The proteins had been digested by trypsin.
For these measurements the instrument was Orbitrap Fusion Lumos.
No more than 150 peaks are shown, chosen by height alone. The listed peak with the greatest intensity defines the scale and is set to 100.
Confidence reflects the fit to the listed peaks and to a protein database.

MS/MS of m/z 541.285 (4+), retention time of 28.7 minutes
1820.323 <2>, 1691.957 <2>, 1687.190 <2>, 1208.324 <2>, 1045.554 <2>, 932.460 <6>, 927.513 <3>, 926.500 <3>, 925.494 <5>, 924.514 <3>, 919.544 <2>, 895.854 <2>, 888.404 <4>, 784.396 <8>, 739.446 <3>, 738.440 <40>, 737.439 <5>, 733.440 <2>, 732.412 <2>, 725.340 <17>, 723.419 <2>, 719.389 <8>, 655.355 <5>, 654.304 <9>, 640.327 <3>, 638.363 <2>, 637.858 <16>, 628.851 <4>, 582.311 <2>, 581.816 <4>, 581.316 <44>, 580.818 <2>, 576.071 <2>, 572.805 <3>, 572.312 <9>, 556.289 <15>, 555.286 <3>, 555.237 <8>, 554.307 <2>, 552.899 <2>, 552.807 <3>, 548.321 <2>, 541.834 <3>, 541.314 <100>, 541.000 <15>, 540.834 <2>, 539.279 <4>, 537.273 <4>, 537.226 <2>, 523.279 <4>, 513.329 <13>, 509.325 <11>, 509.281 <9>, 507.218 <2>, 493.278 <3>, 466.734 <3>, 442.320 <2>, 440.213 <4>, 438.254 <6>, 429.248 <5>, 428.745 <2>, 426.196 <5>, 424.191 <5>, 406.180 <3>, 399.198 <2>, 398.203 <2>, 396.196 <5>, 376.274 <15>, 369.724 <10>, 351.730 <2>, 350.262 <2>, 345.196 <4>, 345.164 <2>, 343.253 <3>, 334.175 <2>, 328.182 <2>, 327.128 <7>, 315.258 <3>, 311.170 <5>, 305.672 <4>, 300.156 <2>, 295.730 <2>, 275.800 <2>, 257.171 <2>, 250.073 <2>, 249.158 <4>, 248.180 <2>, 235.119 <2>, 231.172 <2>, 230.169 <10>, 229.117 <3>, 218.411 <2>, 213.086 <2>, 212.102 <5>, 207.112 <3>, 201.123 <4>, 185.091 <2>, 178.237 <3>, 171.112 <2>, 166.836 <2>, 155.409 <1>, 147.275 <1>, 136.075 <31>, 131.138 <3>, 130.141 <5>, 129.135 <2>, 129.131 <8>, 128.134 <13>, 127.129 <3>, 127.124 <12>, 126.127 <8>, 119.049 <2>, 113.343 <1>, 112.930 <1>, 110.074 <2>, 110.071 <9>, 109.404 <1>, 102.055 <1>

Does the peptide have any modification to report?
Yes. To report: a TMT 6/10/11-plex tag on K17.

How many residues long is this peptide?
The peptide is 17 residues long.

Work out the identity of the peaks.
376.27: y1, 513.33: y2, 257.17: y2²⁺, 738.44: y4, 369.72: y4²⁺, 438.25: y5²⁺, 552.81: y7²⁺, 581.32: y8²⁺, 637.86: y9²⁺, 719.39: y10²⁺, 213.09: b2, 327.13: b3, 426.20: b4, 555.24: b5, 654.30: b6, 725.34: b7, 888.40: b8, 572.31: y8-H2O²⁺, 572.81: y8-NH3²⁺, 628.85: y9-H2O²⁺, 537.23: b5-H2O, 185.09: a2, 398.20: a4, 171.11: int(VA), 201.12: int(VE-CO), 212.10: int(PN), 229.12: int(VE), 235.12: int(HP), 300.16: int(EVA), 311.17: int(PNV), 328.18: int(VEV), 334.18: int(VAY), 424.19: int(GTQH), 440.21: int(PNVE), 539.28: int(PNVEV), 102.06: imm(E), 110.07: imm(H), 136.08: imm(Y), 230.17: whole tag, 126.13: reporter ion, 127.12: reporter ion, 127.13: reporter ion, 128.13: reporter ion, 129.13: reporter ion, 129.14: reporter ion, 130.14: reporter ion, 131.14: reporter ion, 231.17: whole tag isotope, 581.82: y8²⁺ isotope, 638.36: y9²⁺ isotope, 739.45: y4 isotope

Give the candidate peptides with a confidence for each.
DPNVEVAYIGTQHPQHK[+229.1629], confident

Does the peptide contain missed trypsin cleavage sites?
Missed cleavages: none.

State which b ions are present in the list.
b2, b3, b4, b5, b6, b7 and b8.